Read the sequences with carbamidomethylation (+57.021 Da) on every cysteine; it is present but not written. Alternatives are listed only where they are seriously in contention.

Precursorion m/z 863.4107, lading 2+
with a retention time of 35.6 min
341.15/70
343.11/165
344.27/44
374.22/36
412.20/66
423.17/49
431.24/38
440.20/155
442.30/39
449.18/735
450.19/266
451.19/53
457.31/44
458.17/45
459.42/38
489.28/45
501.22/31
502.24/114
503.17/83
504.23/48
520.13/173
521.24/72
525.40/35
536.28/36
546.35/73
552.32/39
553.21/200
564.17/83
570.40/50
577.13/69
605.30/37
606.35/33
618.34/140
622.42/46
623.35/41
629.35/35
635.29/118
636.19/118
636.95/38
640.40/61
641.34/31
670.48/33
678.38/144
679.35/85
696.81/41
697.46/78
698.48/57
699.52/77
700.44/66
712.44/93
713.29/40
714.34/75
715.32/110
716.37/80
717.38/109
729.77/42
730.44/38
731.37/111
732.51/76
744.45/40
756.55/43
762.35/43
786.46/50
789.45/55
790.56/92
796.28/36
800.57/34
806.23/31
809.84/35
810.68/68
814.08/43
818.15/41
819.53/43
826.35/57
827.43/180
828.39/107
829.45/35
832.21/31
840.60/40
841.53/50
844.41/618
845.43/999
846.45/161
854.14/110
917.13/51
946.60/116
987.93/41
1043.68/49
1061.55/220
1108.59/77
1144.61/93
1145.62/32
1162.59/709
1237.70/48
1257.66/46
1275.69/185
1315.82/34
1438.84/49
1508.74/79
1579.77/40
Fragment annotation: 374.22 y4, 489.28 y5, 536.28 a5, 546.35 b5-H2O, 564.17 b5, 618.34 y6, 731.37 y7, 762.35 b7-H2O, 827.43 y8-H2O, 828.39 y8-H2O isotope, 845.43 y8, 846.45 y8 isotope, 946.60 y9, 1061.55 y10, 1108.59 b10, 1144.61 y11-H2O, 1162.59 y11, 1237.70 b11, 1257.66 y12-H2O, 1275.69 y12, 1438.84 y13, 1508.74 b14, 1579.77 b15
Candidates: {"TADYITDTNIEDGVAK": 0.99}
Calculated mass: 1724.8105 Da
Mass error: -2.1 ppm
Cleavages seen: 12 of 15
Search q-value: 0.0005
Source protein: 5-amino-6-(5-phospho-D-ribitylamino)uracil phosphatase YcsE (ycsE, P42962)
Protein positions: 227-242
Observed mass: 1724.807 Da
Peptide ends: one end was not made by the enzyme
Residues the ladder does not order: T1-D3, G13-V14

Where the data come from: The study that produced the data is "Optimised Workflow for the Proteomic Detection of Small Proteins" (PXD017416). Species: Bacillus subtilis subsp. subtilis str. 168. Conditions of this sample: strain: 168 trp+; material: cells (intracellular proteins); extract: Lys-C digest; method: LTQ Orbitrap Elite, CID. MS2 fragmentation method: CID. Expect fragment mass errors of up to 0.5 m/z.